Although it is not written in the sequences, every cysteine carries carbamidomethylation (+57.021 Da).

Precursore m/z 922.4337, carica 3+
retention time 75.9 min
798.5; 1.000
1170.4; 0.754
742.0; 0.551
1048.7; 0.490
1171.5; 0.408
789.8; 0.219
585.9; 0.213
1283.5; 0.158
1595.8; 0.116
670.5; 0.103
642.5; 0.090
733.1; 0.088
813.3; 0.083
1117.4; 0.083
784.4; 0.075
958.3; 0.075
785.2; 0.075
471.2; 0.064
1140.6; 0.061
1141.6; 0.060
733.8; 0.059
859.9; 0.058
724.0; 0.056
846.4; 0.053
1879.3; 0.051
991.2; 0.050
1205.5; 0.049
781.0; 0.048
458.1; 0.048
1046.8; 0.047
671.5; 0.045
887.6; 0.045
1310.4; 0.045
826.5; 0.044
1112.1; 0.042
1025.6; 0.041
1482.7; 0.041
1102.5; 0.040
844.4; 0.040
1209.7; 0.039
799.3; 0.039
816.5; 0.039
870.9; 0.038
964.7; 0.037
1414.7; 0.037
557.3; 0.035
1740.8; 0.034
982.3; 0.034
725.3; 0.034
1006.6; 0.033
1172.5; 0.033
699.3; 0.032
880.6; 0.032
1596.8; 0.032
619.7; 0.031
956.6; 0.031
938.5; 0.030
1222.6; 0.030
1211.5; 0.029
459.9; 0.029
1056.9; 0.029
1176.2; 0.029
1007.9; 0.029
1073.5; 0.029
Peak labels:
958.3 y8
1073.5 y9 +D
1170.4 y10 +P
585.9 y10²⁺
1283.5 y11 +I
642.5 y11²⁺
1414.7 y12 +M
813.3 y14²⁺ +PN
1740.8 y15 +D
870.9 y15²⁺
1048.7 y19²⁺
557.3 b5
670.5 b6 +I
938.5 b9 +PGN
1025.6 b10 +S
1140.6 b11 +D
1482.7 b14 +PNM
742.0 b14²⁺
1595.8 b15 +I
798.5 b15²⁺
733.1 b14-H2O²⁺ or b14-NH3²⁺
789.8 b15-NH3²⁺ or b15-H2O²⁺
671.5 b6 13C
1171.5 y10 13C
1596.8 b15 13C
Possible peptides:
1. GRTLEIPGNSDPNMIPDGDFN(+0.98)SYVR 0.55

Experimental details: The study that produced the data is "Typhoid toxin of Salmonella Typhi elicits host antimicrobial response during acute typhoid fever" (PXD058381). The sample derives from Homo sapiens. The sample: material: blood plasma, immunodepleted of 14 abundant proteins. Protease: trypsin. The spectra come from LTQ Orbitrap Elite, and fragmentation was by CID. MS2 resolution: low (0.5 m/z tolerance).